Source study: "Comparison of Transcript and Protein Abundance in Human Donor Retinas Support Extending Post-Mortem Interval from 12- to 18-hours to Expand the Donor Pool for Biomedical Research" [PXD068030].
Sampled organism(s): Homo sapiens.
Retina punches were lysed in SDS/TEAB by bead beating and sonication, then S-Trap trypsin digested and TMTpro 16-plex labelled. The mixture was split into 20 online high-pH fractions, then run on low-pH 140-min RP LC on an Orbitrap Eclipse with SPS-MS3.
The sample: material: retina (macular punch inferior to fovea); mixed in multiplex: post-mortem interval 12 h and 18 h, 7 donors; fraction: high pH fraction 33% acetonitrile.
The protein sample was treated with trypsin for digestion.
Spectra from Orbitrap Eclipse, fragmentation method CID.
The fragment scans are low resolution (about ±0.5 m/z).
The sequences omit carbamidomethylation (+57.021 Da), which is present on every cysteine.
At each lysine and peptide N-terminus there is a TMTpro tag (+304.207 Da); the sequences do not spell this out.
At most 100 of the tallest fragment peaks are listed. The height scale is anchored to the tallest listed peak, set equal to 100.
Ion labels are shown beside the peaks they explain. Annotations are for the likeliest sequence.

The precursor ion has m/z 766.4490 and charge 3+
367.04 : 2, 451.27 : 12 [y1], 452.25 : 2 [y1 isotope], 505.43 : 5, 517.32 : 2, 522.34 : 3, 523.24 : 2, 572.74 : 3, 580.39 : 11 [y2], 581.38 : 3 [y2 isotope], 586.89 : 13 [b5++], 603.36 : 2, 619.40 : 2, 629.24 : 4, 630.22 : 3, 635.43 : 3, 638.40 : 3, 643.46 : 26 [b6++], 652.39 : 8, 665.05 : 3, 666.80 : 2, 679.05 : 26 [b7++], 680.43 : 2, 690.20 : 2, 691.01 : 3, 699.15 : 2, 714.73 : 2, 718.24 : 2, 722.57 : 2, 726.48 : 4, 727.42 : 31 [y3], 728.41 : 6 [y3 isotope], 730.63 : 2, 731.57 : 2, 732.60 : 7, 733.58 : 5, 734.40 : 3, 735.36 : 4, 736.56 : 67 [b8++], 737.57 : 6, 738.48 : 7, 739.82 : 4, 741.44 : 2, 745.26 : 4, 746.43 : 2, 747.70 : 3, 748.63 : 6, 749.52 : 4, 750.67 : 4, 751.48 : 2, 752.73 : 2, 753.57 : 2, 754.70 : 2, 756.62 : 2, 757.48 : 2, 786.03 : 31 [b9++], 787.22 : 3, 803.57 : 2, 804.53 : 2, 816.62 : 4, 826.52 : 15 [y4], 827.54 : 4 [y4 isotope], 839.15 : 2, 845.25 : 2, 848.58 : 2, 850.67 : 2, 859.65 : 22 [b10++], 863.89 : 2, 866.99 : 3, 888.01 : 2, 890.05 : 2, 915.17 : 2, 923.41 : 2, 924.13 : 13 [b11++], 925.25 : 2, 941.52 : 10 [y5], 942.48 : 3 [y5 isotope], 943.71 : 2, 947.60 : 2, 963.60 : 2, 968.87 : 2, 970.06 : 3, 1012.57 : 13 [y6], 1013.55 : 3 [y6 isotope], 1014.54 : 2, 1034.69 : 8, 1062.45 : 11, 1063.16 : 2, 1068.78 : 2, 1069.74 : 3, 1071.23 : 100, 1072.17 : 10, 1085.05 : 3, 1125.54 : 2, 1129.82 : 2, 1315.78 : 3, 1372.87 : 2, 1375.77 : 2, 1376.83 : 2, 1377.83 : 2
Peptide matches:
#1 KGTNYLADVFEK, probability 0.99
Modified residues: only the fixed ones; Elemental formula: C87[13C]21H172N18[15N]6O29; Cleavages seen: 7 of 11; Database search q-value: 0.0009; Protein match: Protein S100-A7 (S100A7, P31151); Taxon: Homo sapiens; Measured neutral mass: 2296.325 Da; Stretches of unproven order: K1-Y5